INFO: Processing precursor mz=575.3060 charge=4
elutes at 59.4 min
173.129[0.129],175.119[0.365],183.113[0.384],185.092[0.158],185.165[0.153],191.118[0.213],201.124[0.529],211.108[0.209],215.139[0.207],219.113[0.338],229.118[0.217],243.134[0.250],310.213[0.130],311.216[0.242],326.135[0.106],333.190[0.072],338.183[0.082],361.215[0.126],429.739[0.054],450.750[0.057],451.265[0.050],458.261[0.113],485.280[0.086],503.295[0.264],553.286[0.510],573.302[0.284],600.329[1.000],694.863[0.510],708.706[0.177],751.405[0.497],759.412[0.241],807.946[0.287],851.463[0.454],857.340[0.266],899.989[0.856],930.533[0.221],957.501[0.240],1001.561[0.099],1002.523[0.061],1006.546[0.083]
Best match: GVEVDPSLIKDTWHQVYRR
Certainty: 99%
Modifications: none; Mass error: +1.4 ppm; Explained intensity: 63%; Bonds covered: 9 of 18; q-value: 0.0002; Residues whose order the peaks leave open: G1-V4, K10-D11, T12-W13, H14-R18
Peak annotations:
ion	m/z
internal SL-CO	173.129
y1	175.119
internal SL-H2O	183.113
internal PS	185.092
internal SL	201.124
internal VE-H2O	211.108
internal VE	229.118
y6^2+	429.739
internal IKDT	458.261
y8^2+	573.302
y14^3+	600.329
y10^2+	694.863
b18^3+	708.706
y11^2+	751.405
y12^2+	807.946
y13^2+	851.463
y14^2+	899.989
y15^2+	957.501

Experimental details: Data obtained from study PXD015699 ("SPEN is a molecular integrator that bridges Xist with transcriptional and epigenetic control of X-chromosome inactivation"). The sample originates from Mus musculus. Sample details: material: nuclear extract; extract: GFP-trap immunoprecipitate. Cleavage enzyme: trypsin. The mass spectrometer used was Q Exactive HF-X, with HCD as the fragmentation method.